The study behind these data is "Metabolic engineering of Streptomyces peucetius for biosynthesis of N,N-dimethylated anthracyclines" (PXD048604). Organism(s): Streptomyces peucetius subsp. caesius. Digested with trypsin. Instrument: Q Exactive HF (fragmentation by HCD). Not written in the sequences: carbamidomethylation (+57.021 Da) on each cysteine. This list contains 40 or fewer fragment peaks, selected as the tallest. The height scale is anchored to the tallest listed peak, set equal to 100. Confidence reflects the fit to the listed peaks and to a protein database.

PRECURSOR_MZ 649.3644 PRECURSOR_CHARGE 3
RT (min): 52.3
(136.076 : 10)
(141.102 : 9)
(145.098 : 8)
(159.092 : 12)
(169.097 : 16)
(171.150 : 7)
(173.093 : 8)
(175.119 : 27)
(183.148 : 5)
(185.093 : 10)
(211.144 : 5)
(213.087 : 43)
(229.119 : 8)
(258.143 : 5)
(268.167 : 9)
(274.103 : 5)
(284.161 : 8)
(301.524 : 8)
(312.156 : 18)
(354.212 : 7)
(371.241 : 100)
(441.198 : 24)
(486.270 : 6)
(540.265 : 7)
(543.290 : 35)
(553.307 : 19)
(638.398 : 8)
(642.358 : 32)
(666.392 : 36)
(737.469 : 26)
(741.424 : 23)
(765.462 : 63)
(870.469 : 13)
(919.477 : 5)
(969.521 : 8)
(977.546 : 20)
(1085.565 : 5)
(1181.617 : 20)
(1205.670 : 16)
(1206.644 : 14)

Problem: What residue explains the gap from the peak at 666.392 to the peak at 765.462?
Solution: The gap is 99.070, which matches valine (V), residue mass 99.068.

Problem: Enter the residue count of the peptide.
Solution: 18 residues long.

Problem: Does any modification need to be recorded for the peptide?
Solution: No, none to report.

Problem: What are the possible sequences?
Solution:
1. ARVPELVPDVEVVGDPVR (confidence 99%)

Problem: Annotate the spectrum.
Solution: 371.241 -> y3; 765.462 -> b7; 213.087 -> int(PD); 666.392 -> b6; 543.290 -> y5; 642.358 -> y6; 175.119 -> y1; 737.469 -> a7; 441.198 -> int(PDVE); 741.424 -> y7; 977.546 -> b9; 1181.617 -> y11; 553.307 -> b5; 312.156 -> int(VPD); 1205.670 -> b11; 870.469 -> y8; 185.093 -> int(PD-CO); 229.119 -> int(VE); 638.398 -> a6; 540.265 -> int(PDVEV); 354.212 -> y3-NH3; 486.270 -> y4

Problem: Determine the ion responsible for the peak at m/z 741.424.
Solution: m/z: 741.424 | Ion: y7 | Description: the last 7 residues (VVGDPVR), charge 1+

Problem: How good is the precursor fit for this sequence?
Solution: theoretical_mz=649.3617; error=+4.2 ppm.

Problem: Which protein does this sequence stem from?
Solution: Cysteine desulfurase/sulfurtransferase TusA family protein (OGH68_09475, A0ABY6I3Z0), residues 268 to 285.

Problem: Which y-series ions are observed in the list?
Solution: y1, y3, y4, y5, y6, y7, y8 and y11.